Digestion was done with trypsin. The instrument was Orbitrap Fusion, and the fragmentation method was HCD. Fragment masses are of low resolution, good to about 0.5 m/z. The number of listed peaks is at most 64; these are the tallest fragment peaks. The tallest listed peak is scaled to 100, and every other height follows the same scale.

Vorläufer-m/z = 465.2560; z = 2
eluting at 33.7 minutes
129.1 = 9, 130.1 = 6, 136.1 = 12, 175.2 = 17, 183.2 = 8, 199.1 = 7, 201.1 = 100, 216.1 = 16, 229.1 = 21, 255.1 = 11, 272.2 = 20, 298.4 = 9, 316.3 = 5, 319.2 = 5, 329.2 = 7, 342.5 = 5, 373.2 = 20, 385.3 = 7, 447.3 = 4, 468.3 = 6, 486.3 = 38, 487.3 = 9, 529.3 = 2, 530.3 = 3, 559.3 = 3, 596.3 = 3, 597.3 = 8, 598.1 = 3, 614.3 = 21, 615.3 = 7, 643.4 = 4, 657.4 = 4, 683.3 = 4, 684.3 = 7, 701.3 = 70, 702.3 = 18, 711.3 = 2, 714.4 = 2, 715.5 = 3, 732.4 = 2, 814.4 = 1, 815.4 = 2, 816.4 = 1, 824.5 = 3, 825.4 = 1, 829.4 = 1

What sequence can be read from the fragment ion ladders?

Since the precursor at m/z 465.2560 has charge 2+, its neutral mass is 928.497 Da.

y ladder, starting at 19.018 for water plus a proton, read from the C-terminus:
y1 175.2: +156.2 = R
y2 272.2: +97.0 = P
y3 373.2: +101.0 = T
y4 486.3: +113.1 = L/I
y5 614.3: +128.0 = K/Q
y6 701.3: +87.0 = S
MH+ exceeds the last y ion by 228.2, corresponding to perhaps D + L/I, or E + V, or M + P, or N + N (order unknown)

b ladder, read from the N-terminal end, beginning with a proton (1.007):
b2 229.1: +228.1 = perhaps D + L/I, or E + V, or M + P, or N + N (order unknown)
b3 316.3: +87.2 = S

Reading, N- to C-terminus: <228.1>S(K/Q)LTPR (unresolved stretches are given as masses). Read L as L or I.

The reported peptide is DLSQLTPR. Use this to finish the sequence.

The gap of 228.1 is DL, calculated 228.111.
Total: 928.498 Da calculated, 928.497 Da from the precursor.

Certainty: 0.99
Labelled peaks: y1 175.2, y2 272.2, y3 373.2, y4 486.3, y5 614.3, y6 701.3, b2 229.1, b3 316.3, y2-NH3 255.1, y4-H2O 468.3, y5-H2O 596.3, y5-NH3 597.3, y6-H2O 683.3, y6-NH3 684.3, a2 201.1, a5 529.3, y4 13C 487.3, y5-NH3 13C 598.1, y5 13C 615.3, y6 13C 702.3